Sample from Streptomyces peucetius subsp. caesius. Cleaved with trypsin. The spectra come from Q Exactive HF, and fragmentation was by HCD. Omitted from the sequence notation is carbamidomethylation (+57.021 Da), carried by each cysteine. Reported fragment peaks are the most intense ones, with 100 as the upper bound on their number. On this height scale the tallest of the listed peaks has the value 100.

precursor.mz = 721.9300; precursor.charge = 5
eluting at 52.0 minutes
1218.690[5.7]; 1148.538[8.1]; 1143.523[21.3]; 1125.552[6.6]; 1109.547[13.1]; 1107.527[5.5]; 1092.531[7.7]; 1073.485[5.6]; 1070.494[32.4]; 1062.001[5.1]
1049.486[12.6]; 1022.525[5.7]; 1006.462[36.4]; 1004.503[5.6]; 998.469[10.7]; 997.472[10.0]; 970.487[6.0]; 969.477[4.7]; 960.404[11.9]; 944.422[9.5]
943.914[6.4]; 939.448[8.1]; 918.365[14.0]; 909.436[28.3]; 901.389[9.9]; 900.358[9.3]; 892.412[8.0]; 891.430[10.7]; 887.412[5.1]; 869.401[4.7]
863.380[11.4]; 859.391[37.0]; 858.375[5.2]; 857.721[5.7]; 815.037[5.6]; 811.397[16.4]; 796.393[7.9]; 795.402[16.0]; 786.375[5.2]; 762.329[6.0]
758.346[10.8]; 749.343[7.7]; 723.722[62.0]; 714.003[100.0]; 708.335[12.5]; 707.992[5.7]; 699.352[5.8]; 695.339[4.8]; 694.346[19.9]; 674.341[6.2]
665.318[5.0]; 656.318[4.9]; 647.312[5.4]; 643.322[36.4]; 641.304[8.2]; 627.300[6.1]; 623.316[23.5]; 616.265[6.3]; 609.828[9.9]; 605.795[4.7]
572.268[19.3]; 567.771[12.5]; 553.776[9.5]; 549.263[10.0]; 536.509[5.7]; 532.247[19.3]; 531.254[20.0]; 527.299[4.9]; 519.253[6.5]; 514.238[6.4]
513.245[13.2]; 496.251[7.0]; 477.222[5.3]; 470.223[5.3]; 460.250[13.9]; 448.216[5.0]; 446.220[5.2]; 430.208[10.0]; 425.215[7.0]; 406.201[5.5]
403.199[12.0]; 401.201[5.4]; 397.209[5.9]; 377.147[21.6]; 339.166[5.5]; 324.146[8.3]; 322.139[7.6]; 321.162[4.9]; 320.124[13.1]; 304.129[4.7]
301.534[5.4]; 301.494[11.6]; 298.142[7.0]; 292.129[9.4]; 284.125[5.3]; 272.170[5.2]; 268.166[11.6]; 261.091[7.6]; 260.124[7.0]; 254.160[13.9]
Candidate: QVGYTPTGTMEWDPRPGHEHWHFTDFASYR
P(correct): 0.90
Not ruled out: nothing close
Molecular formula: C164H221N45O47S
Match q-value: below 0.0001
Measured neutral mass: 3604.614 Da
Marked peaks: 425.22 y3 | 496.25 y4 | 643.32 y5 | 758.35 y6 | 859.39 y7 | 430.21 y7++ | 1006.46 y8 | 1143.52 y9 | 572.27 y9++ | 943.91 y15++ | 448.22 b4 | 549.26 b5 | 1070.49 b19++ | 714.00 b19+++ | 321.16 y2-NH3 | 858.38 y13-NH3++ | 1062.00 y17-NH3++ | 531.25 b5-H2O | 532.25 b5-NH3 | 786.38 b8-H2O | 887.41 b9-H2O | 304.13 int(GYT-H2O) | 322.14 int(GYT) | 674.34 int(PRPGHE) | 944.42 y15++ 13C
Probably co-isolated: TGTPAEVATEVSLNTAYGVER [z=3] - 260.12 b3 | 460.25 y4 | 623.32 y5 | 795.40 y7 | 1022.53 y9